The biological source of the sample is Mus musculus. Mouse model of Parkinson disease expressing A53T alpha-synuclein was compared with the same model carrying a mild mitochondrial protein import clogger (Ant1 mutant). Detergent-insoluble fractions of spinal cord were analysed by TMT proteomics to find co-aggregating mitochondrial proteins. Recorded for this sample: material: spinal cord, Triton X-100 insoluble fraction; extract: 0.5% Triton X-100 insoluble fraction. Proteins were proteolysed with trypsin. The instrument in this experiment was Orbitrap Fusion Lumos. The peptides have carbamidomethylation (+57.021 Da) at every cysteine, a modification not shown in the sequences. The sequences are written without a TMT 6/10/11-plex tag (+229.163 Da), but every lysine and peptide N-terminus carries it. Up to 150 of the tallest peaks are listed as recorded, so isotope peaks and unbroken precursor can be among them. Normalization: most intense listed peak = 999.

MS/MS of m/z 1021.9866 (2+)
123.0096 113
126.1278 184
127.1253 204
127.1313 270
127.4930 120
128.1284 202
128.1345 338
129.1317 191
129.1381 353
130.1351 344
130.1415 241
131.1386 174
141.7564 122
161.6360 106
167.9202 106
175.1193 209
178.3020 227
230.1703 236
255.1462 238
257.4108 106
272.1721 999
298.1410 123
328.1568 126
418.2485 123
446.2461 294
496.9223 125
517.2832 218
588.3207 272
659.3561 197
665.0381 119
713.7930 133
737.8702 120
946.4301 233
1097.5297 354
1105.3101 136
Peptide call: SEAAAGDDGSQQQPAEPR
Probability correct: 0.90
Formula: C79[13C]4H132N25[15N]O34; Theoretical neutral mass: 2041.9504 Da; Error: +4.0 ppm; Matched intensity: 78%; Taxon: Mus musculus; Neutral mass: 2041.959 Da
Fragment ions: y1+ = 175.1193, y2+ = 272.1721, y10+ = 1097.5297, b2+ = 446.2461, b3+ = 517.2832, b4+ = 588.3207, b5+ = 659.3561, b8+ = 946.4301, y2-NH3+ = 255.1462, a2+ = 418.2485, int(PAE) = 298.1410, tag ion = 230.1703, reporter ion = 126.1278, reporter ion = 127.1253, reporter ion = 127.1313, reporter ion = 128.1284, reporter ion = 128.1345, reporter ion = 129.1317, reporter ion = 129.1381, reporter ion = 130.1351, reporter ion = 130.1415, reporter ion = 131.1386